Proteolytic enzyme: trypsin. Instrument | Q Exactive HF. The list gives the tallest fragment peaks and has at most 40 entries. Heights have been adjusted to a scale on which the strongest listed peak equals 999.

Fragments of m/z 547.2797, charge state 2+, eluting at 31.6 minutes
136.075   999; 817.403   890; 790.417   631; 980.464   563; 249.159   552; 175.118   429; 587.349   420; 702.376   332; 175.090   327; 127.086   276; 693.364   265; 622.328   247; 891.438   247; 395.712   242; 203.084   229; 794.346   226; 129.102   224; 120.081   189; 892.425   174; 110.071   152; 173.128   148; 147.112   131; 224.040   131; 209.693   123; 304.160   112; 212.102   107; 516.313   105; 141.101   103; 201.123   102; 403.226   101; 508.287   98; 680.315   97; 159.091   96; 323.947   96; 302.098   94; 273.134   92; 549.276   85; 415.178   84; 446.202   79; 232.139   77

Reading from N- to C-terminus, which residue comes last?
That is arginine (R).

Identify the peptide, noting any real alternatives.
IYDDALVER
Probability: 0.99

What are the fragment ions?
136.075: Imm-Y
817.403: y7
980.464: y8
249.159: a2
175.118: y1
587.349: y5
702.376: y6
304.160: y2
516.313: y4
403.226: y3
302.098: int(DDA)
415.178: int(DDAL)

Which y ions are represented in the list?
y1, y2, y3, y4, y5, y6, y7 and y8.

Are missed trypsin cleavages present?
None were missed.

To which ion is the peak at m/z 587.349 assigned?
The peak at m/z 587.349 comes from y5, that is, the last 5 residues (ALVER), charge 1+.